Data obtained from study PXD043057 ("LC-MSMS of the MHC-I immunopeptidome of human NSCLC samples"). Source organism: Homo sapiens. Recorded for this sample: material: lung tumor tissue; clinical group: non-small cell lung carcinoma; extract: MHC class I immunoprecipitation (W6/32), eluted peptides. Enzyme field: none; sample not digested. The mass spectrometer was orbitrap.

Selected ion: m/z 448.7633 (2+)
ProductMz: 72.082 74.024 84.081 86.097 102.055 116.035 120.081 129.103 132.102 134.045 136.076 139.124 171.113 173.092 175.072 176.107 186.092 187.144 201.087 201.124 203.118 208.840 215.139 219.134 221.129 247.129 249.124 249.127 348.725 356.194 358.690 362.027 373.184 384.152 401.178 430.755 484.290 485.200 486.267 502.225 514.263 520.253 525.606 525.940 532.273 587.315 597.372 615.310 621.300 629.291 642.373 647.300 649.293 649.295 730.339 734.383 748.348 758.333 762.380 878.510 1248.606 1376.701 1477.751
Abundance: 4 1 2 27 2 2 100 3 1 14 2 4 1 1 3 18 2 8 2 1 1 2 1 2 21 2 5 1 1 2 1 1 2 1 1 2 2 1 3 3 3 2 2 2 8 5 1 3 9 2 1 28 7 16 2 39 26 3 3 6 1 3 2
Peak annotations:
imm(L/I) 86.097
imm(V) 72.082
b2 201.087
y3 356.194
y2 219.134
y4 484.290
imm(K-17) 84.081
a1 102.055
a2 173.092
y6^2 348.725
y2-18 201.124
y5 597.372
y1 132.102
Top hit: EAVIKHSL [fairly confident, 85%]; ELGIKHSL [doubtful, 5%]
More than one peptide fits the precursor and some of the fragments.
Modified residues: none
Calculated mass: 895.5127 Da
Mass error: -0.7 ppm
Cleavages seen: 6 of 7
From protein: Pumilio homolog 3 (PUM3, Q15397)
Residues whose order the peaks leave open: E1-A2